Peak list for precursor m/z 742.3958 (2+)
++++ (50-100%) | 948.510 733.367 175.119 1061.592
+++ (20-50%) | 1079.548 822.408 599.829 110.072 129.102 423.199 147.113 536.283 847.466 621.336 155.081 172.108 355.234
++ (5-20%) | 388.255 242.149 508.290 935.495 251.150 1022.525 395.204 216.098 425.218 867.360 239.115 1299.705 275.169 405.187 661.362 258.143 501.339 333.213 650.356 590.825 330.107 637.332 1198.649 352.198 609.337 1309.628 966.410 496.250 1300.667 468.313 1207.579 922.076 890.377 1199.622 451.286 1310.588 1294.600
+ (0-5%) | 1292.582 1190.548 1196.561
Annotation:
- 175.119: y(1) +R
- 661.362: y(6)
- 847.466: y(8) +VS
- 948.510: y(9) +T
- 1061.592: y(10) +L
- 1198.649: y(11) +H
- 599.829: y(11)^2
- 1299.705: y(12) +T
- 650.356: y(12)^2
- 423.199: b(4)
- 536.283: b(5) +L
- 637.332: b(6) +T
- 590.825: y(11)-18^2
- 405.187: b(4)-18
- 258.143: a(3)
- 395.204: a(4)
- 508.290: a(5)
- 609.337: a(6)
- 216.098: internal TN
- 239.115: internal TH
- 251.150: internal HL
- 352.198: internal THL
- 110.072: imm H
Rank 1: SPTHLTVSSTNALR - 0.99
Mods: none; Formula: C62H106N20O22; Calculated monoisotopic mass: 1482.7791 Da; Precursor mass error: -1.4 ppm; Explained intensity: 51%; Backbone bonds with an ion: 7 of 13; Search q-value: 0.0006; Protein match: Probable JmjC domain-containing histone demethylation protein 2C (Jmjd1c, Q69ZK6); Residues the ladder does not order: S1-P2, V7-S8, S9-L13

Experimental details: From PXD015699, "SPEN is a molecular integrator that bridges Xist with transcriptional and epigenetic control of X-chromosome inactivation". The sample was obtained from Mus musculus. The study asks how the Xist-binding protein SPEN mediates gene silencing during X-chromosome loss of activity in mouse embryos and embryonic stem cells. Proteomics after GFP-trap pull-down from nuclear extracts was used to identify protein partners of SPEN's SPOC domain. The digestion used trypsin. The mass spectrometer used was Q Exactive HF-X, with HCD as the fragmentation method.